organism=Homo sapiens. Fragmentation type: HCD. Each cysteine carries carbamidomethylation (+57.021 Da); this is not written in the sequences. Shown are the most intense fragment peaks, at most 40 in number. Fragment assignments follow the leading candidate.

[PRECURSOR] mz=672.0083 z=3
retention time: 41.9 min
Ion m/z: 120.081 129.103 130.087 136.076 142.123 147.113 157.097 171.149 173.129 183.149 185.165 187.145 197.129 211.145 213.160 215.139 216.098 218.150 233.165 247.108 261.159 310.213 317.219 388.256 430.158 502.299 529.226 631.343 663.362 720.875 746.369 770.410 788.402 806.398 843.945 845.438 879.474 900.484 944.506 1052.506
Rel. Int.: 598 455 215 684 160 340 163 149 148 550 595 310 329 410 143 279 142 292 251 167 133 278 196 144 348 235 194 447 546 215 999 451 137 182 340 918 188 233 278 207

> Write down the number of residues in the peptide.
19 residues long.

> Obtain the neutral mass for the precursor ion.
Take the m/z, subtract 1.00728, multiply what remains by 3, and you get 2013.003 Da.

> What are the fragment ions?
imm(F) 120.081, a2 129.103, y1-NH3 130.087, imm(Y) 136.076, y1 147.113, b2 157.097, internal SQ 216.098, y2 218.150, y3 317.219, y4 388.256, internal DENA 430.158, y5 502.299, y6 631.343, y7 746.369, b8-H2O 788.402, b8 806.398, y8 845.438, y9 944.506, b10-H2O 1052.506

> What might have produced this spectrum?
VGVSTFSQYTVVDENAVAK (almost certain)

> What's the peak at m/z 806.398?
The ion observed at m/z 806.398 is b8. It represents the first 8 residues (VGVSTFSQ), charge 1+.

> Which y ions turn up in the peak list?
y1, y2, y3, y4, y5, y6, y7, y8 and y9.

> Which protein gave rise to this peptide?
Alcohol dehydrogenase 1C (ADH1C, P00326), residues 142 to 160.

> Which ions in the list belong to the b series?
b2 and b8.